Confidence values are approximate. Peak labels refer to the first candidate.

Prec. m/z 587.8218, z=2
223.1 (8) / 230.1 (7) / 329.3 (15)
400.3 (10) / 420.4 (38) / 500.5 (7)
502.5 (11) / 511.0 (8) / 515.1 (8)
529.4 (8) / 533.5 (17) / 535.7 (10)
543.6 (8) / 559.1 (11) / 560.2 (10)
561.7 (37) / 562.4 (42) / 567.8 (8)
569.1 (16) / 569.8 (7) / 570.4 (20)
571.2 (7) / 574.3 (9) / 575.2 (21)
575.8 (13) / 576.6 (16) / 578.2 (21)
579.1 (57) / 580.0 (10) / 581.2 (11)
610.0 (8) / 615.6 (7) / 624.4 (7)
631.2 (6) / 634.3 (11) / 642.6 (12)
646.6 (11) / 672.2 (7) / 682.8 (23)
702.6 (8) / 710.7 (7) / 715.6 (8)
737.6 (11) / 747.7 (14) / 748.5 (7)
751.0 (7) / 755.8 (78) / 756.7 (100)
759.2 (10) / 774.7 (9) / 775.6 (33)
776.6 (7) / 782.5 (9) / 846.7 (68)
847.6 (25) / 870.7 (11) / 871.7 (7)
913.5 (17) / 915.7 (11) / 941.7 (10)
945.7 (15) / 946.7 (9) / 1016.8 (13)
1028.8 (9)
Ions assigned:
420.4 y4
533.5 y5 +L
646.6 y6 +L
775.6 y7 +E
846.7 y8 +A
945.7 y9 +V
1016.8 y10 +A
329.3 b4
400.3 b5 +A
529.4 b6 +E
642.6 b7 +L
870.7 b9 +LD
941.7 b10 +A
1028.8 b11 +S
624.4 b7-H2O
737.6 b8-H2O
579.1 p-H2O 2+
776.6 y7 isotope
847.6 y8 isotope
871.7 b9 isotope
946.7 y9 isotope
Potential peptides:
#1 SAAVAELLDASK: 99%
PTMs: none; Monoisotopic mass: 1173.6241 Da; Stretches of unproven order: S1-A2

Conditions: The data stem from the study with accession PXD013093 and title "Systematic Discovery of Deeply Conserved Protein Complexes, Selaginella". Sample from Selaginella moellendorffii. Enzyme used for proteolysis: trypsin. Instrument = Orbitrap Fusion Lumos. Fragment m/z values are accurate only to about 0.5.